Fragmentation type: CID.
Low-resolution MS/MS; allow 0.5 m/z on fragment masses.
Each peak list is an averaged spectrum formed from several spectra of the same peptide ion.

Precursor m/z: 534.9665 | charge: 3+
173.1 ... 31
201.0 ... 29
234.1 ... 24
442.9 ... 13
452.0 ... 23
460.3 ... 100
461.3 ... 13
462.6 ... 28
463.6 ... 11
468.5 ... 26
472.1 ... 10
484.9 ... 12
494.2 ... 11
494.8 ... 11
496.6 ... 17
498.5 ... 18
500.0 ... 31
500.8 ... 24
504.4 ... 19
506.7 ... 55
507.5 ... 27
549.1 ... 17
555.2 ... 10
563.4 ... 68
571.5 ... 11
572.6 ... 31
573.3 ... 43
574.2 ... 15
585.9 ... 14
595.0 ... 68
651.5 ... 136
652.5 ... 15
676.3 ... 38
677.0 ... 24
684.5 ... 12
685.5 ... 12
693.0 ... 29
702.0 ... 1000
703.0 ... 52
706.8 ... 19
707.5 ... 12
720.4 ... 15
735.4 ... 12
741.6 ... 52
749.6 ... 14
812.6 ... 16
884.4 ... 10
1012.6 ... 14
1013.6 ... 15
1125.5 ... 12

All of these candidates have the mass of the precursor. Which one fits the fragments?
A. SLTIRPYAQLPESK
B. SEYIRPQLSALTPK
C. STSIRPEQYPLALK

The answer is A. In terms of matched b and y ions, the counts are 12 for A, 3 for B and 1 for C.

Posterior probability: 99%
Fragment annotation: y12++ at 702.0; y11++ at 651.5; y4 at 460.3; b10-H2O++ at 563.4; y10++ at 595.0; y5 at 573.3; b12-H2O++ at 676.3; a2 at 173.1; b10++ at 572.6; b2 at 201.0; y12-H2O++ at 693.0; y2 at 234.1; b8++ at 452.0; y5 M+1 at 574.2; y4 M+1 at 461.3